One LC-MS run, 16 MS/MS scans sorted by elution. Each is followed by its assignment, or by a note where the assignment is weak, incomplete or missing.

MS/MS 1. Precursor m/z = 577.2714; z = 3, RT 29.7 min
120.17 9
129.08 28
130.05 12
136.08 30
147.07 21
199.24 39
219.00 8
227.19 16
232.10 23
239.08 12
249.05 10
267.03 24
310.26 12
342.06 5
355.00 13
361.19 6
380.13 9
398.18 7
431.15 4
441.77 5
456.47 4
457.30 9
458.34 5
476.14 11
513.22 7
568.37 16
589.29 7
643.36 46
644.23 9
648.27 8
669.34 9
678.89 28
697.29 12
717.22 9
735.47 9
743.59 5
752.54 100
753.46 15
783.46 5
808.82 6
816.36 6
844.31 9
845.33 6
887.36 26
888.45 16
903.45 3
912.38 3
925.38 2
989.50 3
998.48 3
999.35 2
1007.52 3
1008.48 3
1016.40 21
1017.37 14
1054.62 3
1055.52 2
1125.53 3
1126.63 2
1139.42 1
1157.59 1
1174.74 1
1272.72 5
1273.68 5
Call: no confident match

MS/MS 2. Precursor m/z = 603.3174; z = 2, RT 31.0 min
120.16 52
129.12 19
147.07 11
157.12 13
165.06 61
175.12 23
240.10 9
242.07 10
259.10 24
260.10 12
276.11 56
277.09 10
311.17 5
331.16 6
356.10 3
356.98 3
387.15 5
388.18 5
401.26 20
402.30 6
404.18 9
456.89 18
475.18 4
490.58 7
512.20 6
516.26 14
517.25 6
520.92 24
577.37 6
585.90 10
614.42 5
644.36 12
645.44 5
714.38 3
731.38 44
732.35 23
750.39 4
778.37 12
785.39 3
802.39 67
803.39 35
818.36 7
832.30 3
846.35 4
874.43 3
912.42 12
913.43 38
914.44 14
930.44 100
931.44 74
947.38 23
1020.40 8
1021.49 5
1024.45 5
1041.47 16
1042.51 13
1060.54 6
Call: FQQASQDLLR (almost certain)
Error: +0.2 ppm; Intensity explained: 68%
Interpreted peaks:
120.16 52 n/a
129.12 19 n/a
147.07 11 n/a
157.12 13 y1-H2O+
165.06 61 n/a
175.12 23 y1+
240.10 9 n/a
242.07 10 n/a
259.10 24 b2-NH3+
260.10 12 n/a
276.11 56 b2+
277.09 10 n/a
311.17 5 n/a
331.16 6 n/a
356.10 3 n/a
356.98 3 n/a
387.15 5 b3-NH3+
388.18 5 n/a
401.26 20 y3+
402.30 6 y3+ M+1
404.18 9 b3+
456.89 18 y8-H2O++
475.18 4 b4+
490.58 7 n/a
512.20 6 n/a
516.26 14 y4+
517.25 6 y4+ M+1
520.92 24 y9-H2O++
577.37 6 n/a
585.90 10 n/a
614.42 5 n/a
644.36 12 y5+
645.44 5 y5+ M+1
714.38 3 y6-NH3+
731.38 44 y6+
732.35 23 y6+ M+1
750.39 4 n/a
778.37 12 n/a
785.39 3 y7-NH3+
802.39 67 y7+
803.39 35 y7+ M+1
818.36 7 n/a
832.30 3 n/a
846.35 4 n/a
874.43 3 n/a
912.42 12 y8-H2O+
913.43 38 y8-NH3+
914.44 14 y8-NH3+ M+1
930.44 100 y8+
931.44 74 y8+ M+1
947.38 23 n/a
1020.40 8 n/a
1021.49 5 n/a
1024.45 5 n/a
1041.47 16 y9-NH3+
1042.51 13 y9-NH3+ M+1
1060.54 6 n/a

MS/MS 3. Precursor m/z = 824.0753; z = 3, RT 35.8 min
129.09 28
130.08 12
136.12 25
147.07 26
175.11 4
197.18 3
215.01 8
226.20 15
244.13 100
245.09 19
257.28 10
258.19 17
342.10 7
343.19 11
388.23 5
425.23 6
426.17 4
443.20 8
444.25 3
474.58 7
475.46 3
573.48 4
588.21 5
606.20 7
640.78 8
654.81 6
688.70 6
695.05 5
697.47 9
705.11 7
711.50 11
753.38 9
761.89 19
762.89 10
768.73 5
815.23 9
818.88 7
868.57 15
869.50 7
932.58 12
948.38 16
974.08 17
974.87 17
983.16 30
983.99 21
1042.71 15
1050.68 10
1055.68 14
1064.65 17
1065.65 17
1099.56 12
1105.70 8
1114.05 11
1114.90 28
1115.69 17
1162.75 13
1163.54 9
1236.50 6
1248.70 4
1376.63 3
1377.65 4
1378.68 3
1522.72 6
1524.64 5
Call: no peptide assigned

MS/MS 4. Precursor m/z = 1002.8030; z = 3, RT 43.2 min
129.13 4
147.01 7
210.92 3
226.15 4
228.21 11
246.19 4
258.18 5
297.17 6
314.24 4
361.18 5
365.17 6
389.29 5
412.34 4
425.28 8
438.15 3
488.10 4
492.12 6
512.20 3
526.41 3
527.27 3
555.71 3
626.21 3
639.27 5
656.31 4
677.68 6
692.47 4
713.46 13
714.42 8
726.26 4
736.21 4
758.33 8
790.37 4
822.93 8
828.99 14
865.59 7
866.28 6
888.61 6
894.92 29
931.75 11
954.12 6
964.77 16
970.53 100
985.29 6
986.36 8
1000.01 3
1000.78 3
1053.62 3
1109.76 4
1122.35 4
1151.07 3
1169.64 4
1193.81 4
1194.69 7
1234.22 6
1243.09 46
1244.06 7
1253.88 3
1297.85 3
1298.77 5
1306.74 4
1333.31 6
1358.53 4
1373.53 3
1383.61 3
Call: none found

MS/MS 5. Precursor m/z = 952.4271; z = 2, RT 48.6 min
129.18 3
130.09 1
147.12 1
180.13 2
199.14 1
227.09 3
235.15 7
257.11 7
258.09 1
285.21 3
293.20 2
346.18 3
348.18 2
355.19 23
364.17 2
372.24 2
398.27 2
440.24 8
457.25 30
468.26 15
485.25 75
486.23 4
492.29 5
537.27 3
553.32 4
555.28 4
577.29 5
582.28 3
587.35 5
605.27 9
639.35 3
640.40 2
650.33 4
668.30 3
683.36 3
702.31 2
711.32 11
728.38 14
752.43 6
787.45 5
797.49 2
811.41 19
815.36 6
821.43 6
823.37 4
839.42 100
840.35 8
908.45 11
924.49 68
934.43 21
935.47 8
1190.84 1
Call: none found

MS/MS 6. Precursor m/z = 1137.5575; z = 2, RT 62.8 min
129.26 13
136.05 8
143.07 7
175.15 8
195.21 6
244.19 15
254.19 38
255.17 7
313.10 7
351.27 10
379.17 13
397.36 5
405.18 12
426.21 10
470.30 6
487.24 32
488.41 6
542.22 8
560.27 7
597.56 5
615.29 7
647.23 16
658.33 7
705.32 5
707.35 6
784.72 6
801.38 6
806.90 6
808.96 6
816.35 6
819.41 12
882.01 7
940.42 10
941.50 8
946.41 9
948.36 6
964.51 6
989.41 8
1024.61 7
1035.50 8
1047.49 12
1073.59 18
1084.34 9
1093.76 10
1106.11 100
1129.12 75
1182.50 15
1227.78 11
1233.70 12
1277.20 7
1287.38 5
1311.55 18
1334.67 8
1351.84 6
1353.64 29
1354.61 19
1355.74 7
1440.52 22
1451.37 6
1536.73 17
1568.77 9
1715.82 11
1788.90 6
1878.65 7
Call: EEFQRELDSVTPEVQPGWK (highly likely)
Error: +1.8 ppm; Intensity explained: 19%
Interpreted peaks:
129.26 13 y1-H2O+
136.05 8 n/a
143.07 7 n/a
175.15 8 n/a
195.21 6 n/a
244.19 15 n/a
254.19 38 n/a
255.17 7 n/a
313.10 7 n/a
351.27 10 n/a
379.17 13 n/a
397.36 5 n/a
405.18 12 n/a
426.21 10 n/a
470.30 6 y4-NH3+
487.24 32 y4+
488.41 6 y4+ M+1
542.22 8 n/a
560.27 7 n/a
597.56 5 n/a
615.29 7 y5+
647.23 16 n/a
658.33 7 n/a
705.32 5 n/a
707.35 6 n/a
784.72 6 n/a
801.38 6 b6-H2O+
806.90 6 n/a
808.96 6 n/a
816.35 6 n/a
819.41 12 b6+
882.01 7 n/a
940.42 10 y8+
941.50 8 y8+ M+1
946.41 9 n/a
948.36 6 n/a
964.51 6 n/a
989.41 8 n/a
1024.61 7 y9-NH3+
1035.50 8 n/a
1047.49 12 b8+
1073.59 18 n/a
1084.34 9 n/a
1093.76 10 n/a
1106.11 100 n/a
1129.12 75 n/a
1182.50 15 n/a
1227.78 11 y11+
1233.70 12 b10+
1277.20 7 n/a
1287.38 5 n/a
1311.55 18 n/a
1334.67 8 b11+
1351.84 6 n/a
1353.64 29 n/a
1354.61 19 n/a
1355.74 7 n/a
1440.52 22 n/a
1451.37 6 n/a
1536.73 17 n/a
1568.77 9 n/a
1715.82 11 n/a
1788.90 6 n/a
1878.65 7 n/a

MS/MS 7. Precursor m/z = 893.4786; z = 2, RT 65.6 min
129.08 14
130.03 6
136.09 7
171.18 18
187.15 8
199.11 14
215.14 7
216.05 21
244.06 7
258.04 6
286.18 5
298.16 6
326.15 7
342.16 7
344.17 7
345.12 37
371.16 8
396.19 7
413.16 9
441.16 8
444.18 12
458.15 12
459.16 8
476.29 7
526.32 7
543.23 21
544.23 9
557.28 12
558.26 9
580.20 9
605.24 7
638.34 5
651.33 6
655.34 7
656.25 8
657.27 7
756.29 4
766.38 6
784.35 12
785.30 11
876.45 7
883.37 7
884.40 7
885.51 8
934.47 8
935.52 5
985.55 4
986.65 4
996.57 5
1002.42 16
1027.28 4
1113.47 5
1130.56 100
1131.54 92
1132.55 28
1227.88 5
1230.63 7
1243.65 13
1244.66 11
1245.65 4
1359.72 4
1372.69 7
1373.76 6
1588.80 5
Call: VVSQEIPVESIEEVTK (almost certain)
Error: +1.1 ppm; Intensity explained: 42%; From protein: Protein O-GlcNAcase (oga.S, A0A974CBF7); Species: Xenopus laevis
Interpreted peaks:
129.08 14 y1-H2O+
130.03 6 n/a
136.09 7 n/a
171.18 18 a2+
187.15 8 n/a
199.11 14 b2+
215.14 7 n/a
216.05 21 n/a
244.06 7 n/a
258.04 6 a3+
286.18 5 b3+
298.16 6 n/a
326.15 7 n/a
342.16 7 n/a
344.17 7 n/a
345.12 37 n/a
371.16 8 n/a
396.19 7 b4-H2O+
413.16 9 n/a
441.16 8 n/a
444.18 12 n/a
458.15 12 y4-H2O+
459.16 8 n/a
476.29 7 y4+
526.32 7 b5-NH3+
543.23 21 b5+
544.23 9 b5+ M+1
557.28 12 y10-H2O++ or y10-NH3++
558.26 9 n/a
580.20 9 n/a
605.24 7 y5+
638.34 5 b6-H2O+
651.33 6 n/a
655.34 7 n/a
656.25 8 b6+
657.27 7 n/a
756.29 4 n/a
766.38 6 n/a
784.35 12 n/a
785.30 11 n/a
876.45 7 n/a
883.37 7 n/a
884.40 7 prec-H2O++
885.51 8 n/a
934.47 8 y8+
935.52 5 y8+ M+1
985.55 4 n/a
986.65 4 n/a
996.57 5 n/a
1002.42 16 n/a
1027.28 4 n/a
1113.47 5 y10-NH3+
1130.56 100 y10+
1131.54 92 n/a
1132.55 28 n/a
1227.88 5 n/a
1230.63 7 n/a
1243.65 13 y11+
1244.66 11 y11+ M+1
1245.65 4 n/a
1359.72 4 n/a
1372.69 7 y12+
1373.76 6 y12+ M+1
1588.80 5 n/a

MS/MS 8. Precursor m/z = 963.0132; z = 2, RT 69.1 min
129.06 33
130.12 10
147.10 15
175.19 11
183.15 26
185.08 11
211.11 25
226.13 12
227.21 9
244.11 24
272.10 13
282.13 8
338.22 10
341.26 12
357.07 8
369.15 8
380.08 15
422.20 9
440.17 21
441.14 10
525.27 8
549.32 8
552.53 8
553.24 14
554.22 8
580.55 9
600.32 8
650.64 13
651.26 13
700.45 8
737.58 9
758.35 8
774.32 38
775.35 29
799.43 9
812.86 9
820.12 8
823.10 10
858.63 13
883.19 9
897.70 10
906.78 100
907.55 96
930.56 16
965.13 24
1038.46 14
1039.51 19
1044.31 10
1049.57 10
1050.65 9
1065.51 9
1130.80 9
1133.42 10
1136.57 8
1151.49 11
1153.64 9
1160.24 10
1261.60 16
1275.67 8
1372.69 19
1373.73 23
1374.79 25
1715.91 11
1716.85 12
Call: IPPSSAPTMLGVPAGATMVK (highly likely)
Error: -2.3 ppm; Intensity explained: 32%
Interpreted peaks:
129.06 33 y1-H2O+
130.12 10 n/a
147.10 15 y1+
175.19 11 n/a
183.15 26 a2+
185.08 11 n/a
211.11 25 b2+
226.13 12 n/a
227.21 9 n/a
244.11 24 n/a
272.10 13 n/a
282.13 8 n/a
338.22 10 n/a
341.26 12 n/a
357.07 8 n/a
369.15 8 n/a
380.08 15 n/a
422.20 9 n/a
440.17 21 n/a
441.14 10 n/a
525.27 8 a6+
549.32 8 y5+
552.53 8 n/a
553.24 14 b6+
554.22 8 n/a
580.55 9 n/a
600.32 8 n/a
650.64 13 n/a
651.26 13 n/a
700.45 8 n/a
737.58 9 n/a
758.35 8 n/a
774.32 38 y8+
775.35 29 n/a
799.43 9 n/a
812.86 9 n/a
820.12 8 n/a
823.10 10 n/a
858.63 13 n/a
883.19 9 n/a
897.70 10 n/a
906.78 100 y19++
907.55 96 n/a
930.56 16 y10+
965.13 24 n/a
1038.46 14 n/a
1039.51 19 n/a
1044.31 10 n/a
1049.57 10 n/a
1050.65 9 n/a
1065.51 9 n/a
1130.80 9 n/a
1133.42 10 n/a
1136.57 8 n/a
1151.49 11 b12+
1153.64 9 n/a
1160.24 10 n/a
1261.60 16 n/a
1275.67 8 y13+
1372.69 19 y14+
1373.73 23 n/a
1374.79 25 n/a
1715.91 11 n/a
1716.85 12 n/a

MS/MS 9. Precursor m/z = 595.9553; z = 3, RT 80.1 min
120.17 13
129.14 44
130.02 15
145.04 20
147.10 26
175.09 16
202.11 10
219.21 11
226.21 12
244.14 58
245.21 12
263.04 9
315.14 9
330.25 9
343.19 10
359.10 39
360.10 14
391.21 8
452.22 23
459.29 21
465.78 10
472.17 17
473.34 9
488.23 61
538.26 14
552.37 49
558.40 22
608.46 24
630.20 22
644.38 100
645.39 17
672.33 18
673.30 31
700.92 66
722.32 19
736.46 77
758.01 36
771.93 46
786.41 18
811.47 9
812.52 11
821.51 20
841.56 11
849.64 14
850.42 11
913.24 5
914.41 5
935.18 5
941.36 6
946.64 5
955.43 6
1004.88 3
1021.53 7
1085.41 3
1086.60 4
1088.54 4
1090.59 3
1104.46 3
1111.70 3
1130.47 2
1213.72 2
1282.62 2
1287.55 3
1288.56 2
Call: DTTVCYCVSPFAALAPK (about even); PTSGFDIINMLMGFDK (less likely)
More than one sequence is compatible with the scan.
Interpreted peaks, assuming the first:
120.17 13 imm(F)
129.14 44 y1-H2O+
130.02 15 n/a
145.04 20 n/a
147.10 26 y1+
175.09 16 n/a
202.11 10 n/a
219.21 11 n/a
226.21 12 y2-H2O+
244.14 58 y2+
245.21 12 n/a
263.04 9 n/a
315.14 9 y3+
330.25 9 n/a
343.19 10 n/a
359.10 39 y7++
360.10 14 n/a
391.21 8 n/a
452.22 23 n/a
459.29 21 n/a
465.78 10 n/a
472.17 17 n/a
473.34 9 n/a
488.23 61 n/a
538.26 14 n/a
552.37 49 y11++ or y6-H2O+
558.40 22 n/a
608.46 24 n/a
630.20 22 n/a
644.38 100 b12++
645.39 17 n/a
672.33 18 n/a
673.30 31 n/a
700.92 66 n/a
722.32 19 n/a
736.46 77 b14++
758.01 36 n/a
771.93 46 b15++
786.41 18 b7+
811.47 9 b16-H2O++
812.52 11 n/a
821.51 20 n/a
841.56 11 n/a
849.64 14 n/a
850.42 11 n/a
913.24 5 n/a
914.41 5 n/a
935.18 5 n/a
941.36 6 n/a
946.64 5 n/a
955.43 6 n/a
1004.88 3 n/a
1021.53 7 n/a
1085.41 3 n/a
1086.60 4 y11-NH3+
1088.54 4 n/a
1090.59 3 n/a
1104.46 3 n/a
1111.70 3 n/a
1130.47 2 n/a
1213.72 2 n/a
1282.62 2 n/a
1287.55 3 b12+
1288.56 2 b12+ M+1

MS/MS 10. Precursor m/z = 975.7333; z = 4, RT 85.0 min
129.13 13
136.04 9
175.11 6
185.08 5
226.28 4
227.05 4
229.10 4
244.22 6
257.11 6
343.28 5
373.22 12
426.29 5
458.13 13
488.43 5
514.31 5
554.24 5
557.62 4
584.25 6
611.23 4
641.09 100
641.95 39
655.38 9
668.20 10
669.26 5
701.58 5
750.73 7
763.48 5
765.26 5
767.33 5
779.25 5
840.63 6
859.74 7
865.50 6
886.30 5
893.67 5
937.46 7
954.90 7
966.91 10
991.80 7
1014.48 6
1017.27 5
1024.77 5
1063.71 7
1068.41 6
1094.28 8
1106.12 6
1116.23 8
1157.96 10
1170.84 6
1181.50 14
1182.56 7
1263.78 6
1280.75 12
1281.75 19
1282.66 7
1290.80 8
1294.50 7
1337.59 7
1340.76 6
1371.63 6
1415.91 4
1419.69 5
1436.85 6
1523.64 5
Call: no peptide assigned

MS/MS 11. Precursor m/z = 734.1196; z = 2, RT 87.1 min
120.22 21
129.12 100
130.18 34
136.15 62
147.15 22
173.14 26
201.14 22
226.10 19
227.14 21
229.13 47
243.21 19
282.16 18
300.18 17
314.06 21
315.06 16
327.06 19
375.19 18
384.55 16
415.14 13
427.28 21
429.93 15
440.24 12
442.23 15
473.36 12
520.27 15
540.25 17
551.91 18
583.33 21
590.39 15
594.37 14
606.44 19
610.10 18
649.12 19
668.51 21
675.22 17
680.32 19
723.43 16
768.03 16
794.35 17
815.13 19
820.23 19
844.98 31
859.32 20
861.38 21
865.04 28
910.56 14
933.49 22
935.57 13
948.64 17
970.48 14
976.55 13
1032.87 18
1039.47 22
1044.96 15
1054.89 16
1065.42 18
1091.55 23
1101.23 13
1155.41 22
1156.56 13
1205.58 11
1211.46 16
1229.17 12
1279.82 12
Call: no confident match

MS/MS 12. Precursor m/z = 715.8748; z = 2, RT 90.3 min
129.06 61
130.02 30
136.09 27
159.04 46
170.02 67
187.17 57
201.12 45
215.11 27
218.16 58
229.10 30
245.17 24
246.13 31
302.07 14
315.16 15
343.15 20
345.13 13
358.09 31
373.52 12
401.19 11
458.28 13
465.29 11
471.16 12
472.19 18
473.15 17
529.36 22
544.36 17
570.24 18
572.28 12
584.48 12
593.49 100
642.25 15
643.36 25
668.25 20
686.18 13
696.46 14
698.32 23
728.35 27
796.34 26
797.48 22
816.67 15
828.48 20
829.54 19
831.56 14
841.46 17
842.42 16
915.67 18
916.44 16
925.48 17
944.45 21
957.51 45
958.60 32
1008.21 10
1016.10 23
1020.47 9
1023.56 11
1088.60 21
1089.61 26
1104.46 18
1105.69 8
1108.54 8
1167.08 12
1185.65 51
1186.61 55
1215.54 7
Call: NMPMEDALALVVK (almost certain)
Error: +2.9 ppm; Intensity explained: 35%
Interpreted peaks:
129.06 61 y1-H2O+
130.02 30 n/a
136.09 27 n/a
159.04 46 n/a
170.02 67 n/a
187.17 57 n/a
201.12 45 n/a
215.11 27 n/a
218.16 58 a2+
229.10 30 b2-NH3+ or y2-NH3+
245.17 24 n/a
246.13 31 y2+ or b2+
302.07 14 n/a
315.16 15 a3+
343.15 20 b3+
345.13 13 y3+
358.09 31 n/a
373.52 12 n/a
401.19 11 n/a
458.28 13 y4+
465.29 11 n/a
471.16 12 n/a
472.19 18 n/a
473.15 17 n/a
529.36 22 y5+
544.36 17 n/a
570.24 18 n/a
572.28 12 n/a
584.48 12 n/a
593.49 100 y11++
642.25 15 n/a
643.36 25 n/a
668.25 20 n/a
686.18 13 n/a
696.46 14 y7-NH3+
698.32 23 n/a
728.35 27 n/a
796.34 26 n/a
797.48 22 n/a
816.67 15 n/a
828.48 20 y8+
829.54 19 n/a
831.56 14 n/a
841.46 17 n/a
842.42 16 n/a
915.67 18 n/a
916.44 16 n/a
925.48 17 n/a
944.45 21 n/a
957.51 45 y9+
958.60 32 y9+ M+1
1008.21 10 n/a
1016.10 23 n/a
1020.47 9 n/a
1023.56 11 n/a
1088.60 21 y10+
1089.61 26 n/a
1104.46 18 n/a
1105.69 8 n/a
1108.54 8 n/a
1167.08 12 n/a
1185.65 51 y11+
1186.61 55 n/a
1215.54 7 n/a

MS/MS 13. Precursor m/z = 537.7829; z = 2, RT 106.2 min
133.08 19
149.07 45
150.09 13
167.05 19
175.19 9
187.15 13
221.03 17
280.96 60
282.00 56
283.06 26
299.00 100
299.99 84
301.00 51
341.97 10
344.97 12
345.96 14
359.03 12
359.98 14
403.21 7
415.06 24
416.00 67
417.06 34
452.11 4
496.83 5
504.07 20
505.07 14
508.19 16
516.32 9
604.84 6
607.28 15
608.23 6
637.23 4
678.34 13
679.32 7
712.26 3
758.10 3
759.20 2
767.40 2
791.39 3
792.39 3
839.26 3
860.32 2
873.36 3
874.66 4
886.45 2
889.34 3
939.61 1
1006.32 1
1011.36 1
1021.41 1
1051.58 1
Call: EGPLAVFGER (more likely than not)
Interpreted peaks:
133.08 19 n/a
149.07 45 n/a
150.09 13 n/a
167.05 19 n/a
175.19 9 y1+
187.15 13 b2+
221.03 17 n/a
280.96 60 n/a
282.00 56 n/a
283.06 26 n/a
299.00 100 n/a
299.99 84 n/a
301.00 51 n/a
341.97 10 n/a
344.97 12 n/a
345.96 14 n/a
359.03 12 n/a
359.98 14 n/a
403.21 7 n/a
415.06 24 n/a
416.00 67 n/a
417.06 34 n/a
452.11 4 n/a
496.83 5 n/a
504.07 20 n/a
505.07 14 n/a
508.19 16 y4+
516.32 9 n/a
604.84 6 n/a
607.28 15 y5+
608.23 6 y5+ M+1
637.23 4 n/a
678.34 13 y6+
679.32 7 y6+ M+1
712.26 3 n/a
758.10 3 n/a
759.20 2 n/a
767.40 2 n/a
791.39 3 y7+
792.39 3 n/a
839.26 3 n/a
860.32 2 n/a
873.36 3 n/a
874.66 4 n/a
886.45 2 n/a
889.34 3 n/a
939.61 1 n/a
1006.32 1 n/a
1011.36 1 n/a
1021.41 1 n/a
1051.58 1 n/a

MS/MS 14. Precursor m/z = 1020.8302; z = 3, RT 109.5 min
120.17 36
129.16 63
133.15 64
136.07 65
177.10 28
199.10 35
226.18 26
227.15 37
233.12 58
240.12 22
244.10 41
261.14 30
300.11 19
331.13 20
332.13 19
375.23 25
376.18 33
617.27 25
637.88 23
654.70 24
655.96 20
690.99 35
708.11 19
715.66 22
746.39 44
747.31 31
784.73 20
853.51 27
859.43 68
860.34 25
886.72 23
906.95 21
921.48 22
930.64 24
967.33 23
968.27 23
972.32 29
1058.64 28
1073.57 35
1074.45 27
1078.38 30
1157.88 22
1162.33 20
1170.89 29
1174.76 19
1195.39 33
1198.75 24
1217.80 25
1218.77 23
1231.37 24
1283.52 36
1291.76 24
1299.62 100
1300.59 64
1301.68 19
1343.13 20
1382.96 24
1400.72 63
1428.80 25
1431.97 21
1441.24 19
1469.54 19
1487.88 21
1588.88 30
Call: FLDSYTMDEEKLTSTPETLLEEIEAR (almost certain)
Error: +5.1 ppm; Intensity explained: 36%; From protein: UPF3 domain-containing protein (upf3b.S, A0A974C3N8); Species: Xenopus laevis
Interpreted peaks:
120.17 36 imm(F)
129.16 63 n/a
133.15 64 n/a
136.07 65 imm(Y)
177.10 28 n/a
199.10 35 n/a
226.18 26 n/a
227.15 37 n/a
233.12 58 a2+
240.12 22 n/a
244.10 41 n/a
261.14 30 b2+
300.11 19 n/a
331.13 20 n/a
332.13 19 n/a
375.23 25 y3+
376.18 33 b3+
617.27 25 y5+
637.88 23 n/a
654.70 24 n/a
655.96 20 n/a
690.99 35 n/a
708.11 19 n/a
715.66 22 n/a
746.39 44 y6+
747.31 31 n/a
784.73 20 n/a
853.51 27 n/a
859.43 68 y7+
860.34 25 y7+ M+1
886.72 23 n/a
906.95 21 y16-NH3++ or y16-H2O++
921.48 22 n/a
930.64 24 n/a
967.33 23 n/a
968.27 23 n/a
972.32 29 n/a
1058.64 28 n/a
1073.57 35 y9+
1074.45 27 n/a
1078.38 30 n/a
1157.88 22 n/a
1162.33 20 n/a
1170.89 29 n/a
1174.76 19 n/a
1195.39 33 n/a
1198.75 24 n/a
1217.80 25 n/a
1218.77 23 n/a
1231.37 24 b10+
1283.52 36 n/a
1291.76 24 n/a
1299.62 100 y11+ or y22++
1300.59 64 n/a
1301.68 19 n/a
1343.13 20 y23++
1382.96 24 n/a
1400.72 63 y12+
1428.80 25 n/a
1431.97 21 n/a
1441.24 19 n/a
1469.54 19 n/a
1487.88 21 y13+
1588.88 30 y14+

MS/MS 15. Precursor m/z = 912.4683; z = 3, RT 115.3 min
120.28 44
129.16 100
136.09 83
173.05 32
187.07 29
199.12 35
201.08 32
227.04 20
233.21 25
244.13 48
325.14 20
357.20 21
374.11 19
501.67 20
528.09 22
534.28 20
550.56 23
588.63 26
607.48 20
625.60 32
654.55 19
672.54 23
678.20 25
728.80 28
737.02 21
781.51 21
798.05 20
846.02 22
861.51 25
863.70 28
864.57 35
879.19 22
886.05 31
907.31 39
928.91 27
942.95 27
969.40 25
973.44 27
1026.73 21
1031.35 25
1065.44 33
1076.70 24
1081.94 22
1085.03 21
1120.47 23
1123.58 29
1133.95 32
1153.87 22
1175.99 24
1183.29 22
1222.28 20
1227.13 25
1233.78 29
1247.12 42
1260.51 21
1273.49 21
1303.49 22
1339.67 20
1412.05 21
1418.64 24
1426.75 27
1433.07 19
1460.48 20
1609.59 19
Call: none found

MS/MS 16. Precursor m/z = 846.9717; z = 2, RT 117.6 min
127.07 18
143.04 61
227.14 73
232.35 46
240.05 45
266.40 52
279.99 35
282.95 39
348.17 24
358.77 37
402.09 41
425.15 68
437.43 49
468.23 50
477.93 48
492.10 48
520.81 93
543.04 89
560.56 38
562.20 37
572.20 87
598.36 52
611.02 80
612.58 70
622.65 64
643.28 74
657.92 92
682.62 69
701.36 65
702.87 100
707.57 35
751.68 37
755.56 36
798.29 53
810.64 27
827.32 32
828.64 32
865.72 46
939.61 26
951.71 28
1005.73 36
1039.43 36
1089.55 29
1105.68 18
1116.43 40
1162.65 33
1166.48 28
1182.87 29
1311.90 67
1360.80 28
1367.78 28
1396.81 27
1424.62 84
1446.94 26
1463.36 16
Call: no peptide assigned

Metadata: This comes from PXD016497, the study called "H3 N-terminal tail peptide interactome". The specimen is from Xenopus laevis. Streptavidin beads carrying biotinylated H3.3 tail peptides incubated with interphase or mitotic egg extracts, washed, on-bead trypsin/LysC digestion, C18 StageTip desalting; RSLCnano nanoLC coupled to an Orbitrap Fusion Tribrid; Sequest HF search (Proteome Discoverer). Recorded for this sample: material: egg extract; extract: biotinylated H3.3 N-terminal tail peptide pull-down, streptavidin beads. Protease for the digest: trypsin. For these spectra the fragmentation method was HCD. The fragment scans are low resolution (about ±0.5 m/z).